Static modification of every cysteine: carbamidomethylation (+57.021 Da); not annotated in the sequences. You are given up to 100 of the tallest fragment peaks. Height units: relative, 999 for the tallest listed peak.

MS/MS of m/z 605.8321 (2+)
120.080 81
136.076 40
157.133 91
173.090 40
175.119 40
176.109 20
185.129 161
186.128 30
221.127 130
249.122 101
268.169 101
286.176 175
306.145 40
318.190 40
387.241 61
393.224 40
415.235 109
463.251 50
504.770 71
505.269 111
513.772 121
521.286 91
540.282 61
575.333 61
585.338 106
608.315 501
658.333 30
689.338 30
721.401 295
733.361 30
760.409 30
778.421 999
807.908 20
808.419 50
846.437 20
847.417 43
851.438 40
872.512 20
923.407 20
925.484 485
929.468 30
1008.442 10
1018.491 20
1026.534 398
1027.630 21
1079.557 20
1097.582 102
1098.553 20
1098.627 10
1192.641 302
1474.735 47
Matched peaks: y7 778.421; y5 608.315; y8 925.484; y9 1026.534; y6 721.401; b3 286.176; b2 185.129; int. TF-CO 221.127; y9++ 513.772; b4-H2O 415.235; b6-H2O 585.338; y10 1097.582; int. TF 249.122; b3-H2O 268.169; a2 157.133; y4 521.286; immonium F 120.080; y9-H2O++ 504.770; y10-H2O++ 540.282; y8++ 463.251; int. AT 173.090; y1 175.119; int. TFG 306.145; y3 393.224; y7-H2O 760.409; y10-H2O 1079.557
Peptide: LATFGLSQFAR
Probability correct: 99%
Modified residues: none | Molecular formula: C56H87N15O15 | Monoisotopic mass: 1209.6506 Da | Explained intensity: 80% | Bonds covered: 9 of 10

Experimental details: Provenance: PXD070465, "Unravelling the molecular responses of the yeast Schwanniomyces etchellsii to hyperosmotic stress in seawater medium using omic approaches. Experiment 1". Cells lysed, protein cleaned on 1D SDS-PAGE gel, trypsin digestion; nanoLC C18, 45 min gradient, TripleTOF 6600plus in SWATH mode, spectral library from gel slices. Sample conditions: organism: Schwanniomyces etchellsii; strain: CECT 11406; material: yeast cells. Proteolysis was carried out with trypsin. Instrument | TripleTOF 6600+.